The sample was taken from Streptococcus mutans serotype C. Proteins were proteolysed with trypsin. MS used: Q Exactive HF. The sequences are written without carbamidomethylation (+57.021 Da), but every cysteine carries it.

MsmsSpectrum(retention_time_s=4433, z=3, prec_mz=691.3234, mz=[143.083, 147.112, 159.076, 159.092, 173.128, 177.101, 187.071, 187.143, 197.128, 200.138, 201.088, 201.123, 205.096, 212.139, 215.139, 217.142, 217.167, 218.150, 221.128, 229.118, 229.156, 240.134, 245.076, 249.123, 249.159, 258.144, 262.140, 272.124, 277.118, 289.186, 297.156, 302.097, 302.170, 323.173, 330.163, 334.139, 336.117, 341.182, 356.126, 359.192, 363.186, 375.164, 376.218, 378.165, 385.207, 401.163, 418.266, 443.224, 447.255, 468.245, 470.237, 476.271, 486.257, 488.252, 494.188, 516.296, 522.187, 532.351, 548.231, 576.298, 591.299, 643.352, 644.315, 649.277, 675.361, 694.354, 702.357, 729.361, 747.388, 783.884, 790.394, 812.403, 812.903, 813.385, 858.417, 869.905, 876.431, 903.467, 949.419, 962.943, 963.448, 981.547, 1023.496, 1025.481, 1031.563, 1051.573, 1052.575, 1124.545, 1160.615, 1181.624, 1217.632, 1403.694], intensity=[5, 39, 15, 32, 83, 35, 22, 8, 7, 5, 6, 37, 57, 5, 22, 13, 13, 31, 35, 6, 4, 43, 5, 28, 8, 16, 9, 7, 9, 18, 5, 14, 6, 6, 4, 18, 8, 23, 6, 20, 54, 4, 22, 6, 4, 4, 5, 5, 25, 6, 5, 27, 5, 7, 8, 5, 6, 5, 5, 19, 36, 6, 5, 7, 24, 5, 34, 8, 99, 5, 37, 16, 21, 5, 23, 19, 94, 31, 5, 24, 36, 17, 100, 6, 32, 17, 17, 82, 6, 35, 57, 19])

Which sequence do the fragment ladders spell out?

At charge 3+, a precursor m/z of 691.3234 gives a neutral mass of 2070.948 Da.

y series (read from the C-terminus; start 19.018, water plus a proton):
y1 147.112: +128.094 = K
y2 218.150: +71.038 = A
y3 289.186: +71.036 = A
y4 376.218: +87.032 = S
y5 447.255: +71.037 = A
y6 576.298: +129.043 = E
y7 675.361: +99.063 = V
y8 790.394: +115.033 = D
y9 903.467: +113.073 = L/I
y10 1031.563: +128.096 = K
y11 1160.615: +129.052 = E
y12 1217.632: +57.017 = G
y13 1403.694: +186.062 = W
Mass difference, last y ion to MH+: 668.26 = an unassigned stretch

b ions in order from the N-terminus, measured from a proton (1.007):
b2 205.096: +204.089 = a gap that may be F + G (this step gives no order)
b3 334.139: +129.043 = E

Across the two ladders, b 334.139 to the complement of y 1403.694: 335.13 = an unassigned stretch

Partial sequence: [204.089]E[335.13]WGEKLDVEASAAK. Each L may be isoleucine.

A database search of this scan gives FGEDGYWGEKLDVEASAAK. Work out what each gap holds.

- FG: calculated 204.090, observed 204.089
- DGY: calculated 335.112, observed 335.13
Its calculated mass is 2070.953 Da, and the precursor gives 2070.948.

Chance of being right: 0.99
Peak annotations:
147.112,y1
159.092,imm(W)
177.101,a2
200.138,y2-H2O
201.123,y2-NH3
205.096,b2
218.150,y2
289.186,y3
302.097,int. GED
334.139,b3
336.117,int. DGY
359.192,y4-NH3
376.218,y4
447.255,y5
486.257,int. EKLD
516.296,y10^2
576.298,y6
675.361,y7
702.357,y13^2
783.884,y14^2
790.394,y8
812.403,y15^2
812.903,y15^2 M+1
869.905,y16^2
903.467,y9
962.943,y18^2
963.448,y18^2 M+1
1031.563,y10
1160.615,y11
1217.632,y12
1403.694,y13